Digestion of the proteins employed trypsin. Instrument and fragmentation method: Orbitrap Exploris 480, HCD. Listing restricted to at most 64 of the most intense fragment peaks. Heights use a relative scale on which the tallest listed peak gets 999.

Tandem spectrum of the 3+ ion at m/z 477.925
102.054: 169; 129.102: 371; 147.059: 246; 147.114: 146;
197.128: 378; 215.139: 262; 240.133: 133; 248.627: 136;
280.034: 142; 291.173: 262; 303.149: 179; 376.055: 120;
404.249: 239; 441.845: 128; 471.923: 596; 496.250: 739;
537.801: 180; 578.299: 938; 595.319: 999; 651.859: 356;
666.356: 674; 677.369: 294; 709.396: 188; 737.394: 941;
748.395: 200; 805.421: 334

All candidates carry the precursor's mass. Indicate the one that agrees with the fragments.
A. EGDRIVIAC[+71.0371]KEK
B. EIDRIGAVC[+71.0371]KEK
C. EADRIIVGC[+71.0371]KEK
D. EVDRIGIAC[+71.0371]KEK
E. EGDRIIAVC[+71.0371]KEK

B
b and y ions matched to peaks: 4 for A, 9 for B, 4 for C, 4 for D and 6 for E.

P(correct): 90%
Annotation:
mz,ion
147.114,y1
404.249,y3
578.299,y4
677.369,y5
748.395,y6
805.421,y7
537.801,y9 2+
595.319,y10 2+
651.859,y11 2+
129.102,y1-H2O
496.250,b4-H2O
248.627,b4-H2O 2+
666.356,b6-H2O
737.394,b7-H2O
102.054,a1
215.139,a2
471.923,parent-H2O 3+
303.149,int(C[+71.0371]K)